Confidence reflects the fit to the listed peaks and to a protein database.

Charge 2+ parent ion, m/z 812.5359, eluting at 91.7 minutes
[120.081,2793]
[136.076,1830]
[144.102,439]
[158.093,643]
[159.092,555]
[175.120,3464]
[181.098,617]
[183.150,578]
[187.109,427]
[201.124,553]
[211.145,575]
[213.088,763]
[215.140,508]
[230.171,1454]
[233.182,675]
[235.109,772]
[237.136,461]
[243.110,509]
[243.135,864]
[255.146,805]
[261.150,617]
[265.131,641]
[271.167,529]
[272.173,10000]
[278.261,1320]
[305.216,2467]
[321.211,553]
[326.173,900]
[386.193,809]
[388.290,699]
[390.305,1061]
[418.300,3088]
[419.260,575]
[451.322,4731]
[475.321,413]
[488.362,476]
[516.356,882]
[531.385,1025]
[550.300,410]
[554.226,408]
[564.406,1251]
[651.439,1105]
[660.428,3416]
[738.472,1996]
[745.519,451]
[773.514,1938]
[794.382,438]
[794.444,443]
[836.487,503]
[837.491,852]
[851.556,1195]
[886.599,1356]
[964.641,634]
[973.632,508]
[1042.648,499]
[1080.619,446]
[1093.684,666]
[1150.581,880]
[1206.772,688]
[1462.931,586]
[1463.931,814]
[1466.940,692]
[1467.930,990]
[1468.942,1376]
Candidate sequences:
1. [TMTpro]-ILEIISSLK[TMTpro] (high, 99%)
Molecular formula: C63[13C]14H136N12[15N]4O20
Calculated monoisotopic mass: 1623.0468 Da
Precursor mass error: +6.4 ppm
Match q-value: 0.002
Observed mass: 1623.057 Da
Residues the ladder does not order: none
Fragment matches:
* 451.322 = y(1)
* 564.406 = y(2)
* 651.439 = y(3)
* 738.472 = y(4)
* 851.556 = y(5)
* 964.641 = y(6)
* 1093.684 = y(7)
* 1206.772 = y(8)
* 418.300 = b(1)
* 531.385 = b(2)
* 660.428 = b(3)
* 773.514 = b(4)
* 886.599 = b(5)
* 973.632 = b(6)
* 1042.648 = b(7)-H2O
* 390.305 = a(1)
* 745.519 = a(4)
* 305.216 = intact tag

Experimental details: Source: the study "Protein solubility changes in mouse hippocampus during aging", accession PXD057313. Sample species: Mus musculus. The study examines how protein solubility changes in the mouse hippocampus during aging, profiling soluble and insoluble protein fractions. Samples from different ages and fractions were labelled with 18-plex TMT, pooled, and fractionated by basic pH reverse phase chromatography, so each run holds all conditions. The proteins underwent trypsin digestion. Peptides were fragmented with HCD and the spectra were recorded on Orbitrap Exploris 480.